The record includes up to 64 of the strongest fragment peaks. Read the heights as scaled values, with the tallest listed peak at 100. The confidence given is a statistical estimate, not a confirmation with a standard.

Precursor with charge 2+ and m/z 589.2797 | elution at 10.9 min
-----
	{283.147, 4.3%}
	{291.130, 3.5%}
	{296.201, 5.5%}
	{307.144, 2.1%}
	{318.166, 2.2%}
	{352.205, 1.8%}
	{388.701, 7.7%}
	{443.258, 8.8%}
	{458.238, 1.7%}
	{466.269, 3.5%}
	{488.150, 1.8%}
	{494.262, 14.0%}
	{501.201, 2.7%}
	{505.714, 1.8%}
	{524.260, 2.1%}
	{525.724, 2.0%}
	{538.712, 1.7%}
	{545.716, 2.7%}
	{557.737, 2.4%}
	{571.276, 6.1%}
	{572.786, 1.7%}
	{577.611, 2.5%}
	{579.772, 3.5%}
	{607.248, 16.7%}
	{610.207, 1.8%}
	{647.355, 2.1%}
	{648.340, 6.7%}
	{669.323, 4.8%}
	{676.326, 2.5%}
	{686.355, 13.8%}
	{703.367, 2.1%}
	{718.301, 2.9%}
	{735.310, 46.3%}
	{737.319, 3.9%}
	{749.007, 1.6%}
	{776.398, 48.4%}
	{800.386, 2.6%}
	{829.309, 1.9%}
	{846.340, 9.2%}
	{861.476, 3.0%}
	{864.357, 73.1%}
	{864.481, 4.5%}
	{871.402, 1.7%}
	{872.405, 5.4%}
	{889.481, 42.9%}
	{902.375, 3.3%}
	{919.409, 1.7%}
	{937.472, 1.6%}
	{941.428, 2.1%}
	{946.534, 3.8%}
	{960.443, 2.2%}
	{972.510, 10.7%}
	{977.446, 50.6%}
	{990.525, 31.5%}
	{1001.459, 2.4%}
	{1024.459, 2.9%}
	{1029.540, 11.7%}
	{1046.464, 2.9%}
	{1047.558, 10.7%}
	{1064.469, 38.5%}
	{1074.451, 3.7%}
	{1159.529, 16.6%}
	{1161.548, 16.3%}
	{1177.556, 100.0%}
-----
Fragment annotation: 307.144 is y2 +C(+57.02)K; 607.248 is y5 +NDA; 735.310 is y6 +Q; 864.357 is y7 +E; 977.446 is y8 +I; 1064.469 is y9 +S; 443.258 is b4; 800.386 is b7 +QND; 871.402 is b8 +A; 846.340 is y7-H2O; 1046.464 is y9-H2O; 296.201 is b3-H2O; 1177.556 is prec
Proposed peptide: LSIEQNDAC(+57.02)K (0.99)
PTMs: carbamidomethylation on C9
Theoretical neutral mass: 1176.5445 Da
Error: +0.3 ppm
Share of listed intensity explained: 51%
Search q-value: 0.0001
Order taken from the database: N6-D7, C9-K10

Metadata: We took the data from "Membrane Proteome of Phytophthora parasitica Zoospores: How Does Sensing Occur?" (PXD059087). The sample material stems from Phytophthora nicotianae. Sample conditions: material: zoospore flagella membrane fraction; time: zoospore stage; medium: V8 liquid medium, then 2% water agar for 7 days, zoospores released in water; extract: membrane-enriched (Mem-PER), SDS-PAGE gel band in-gel tryptic digest. For digestion, trypsin was used. Instrument used: timsTOF Pro.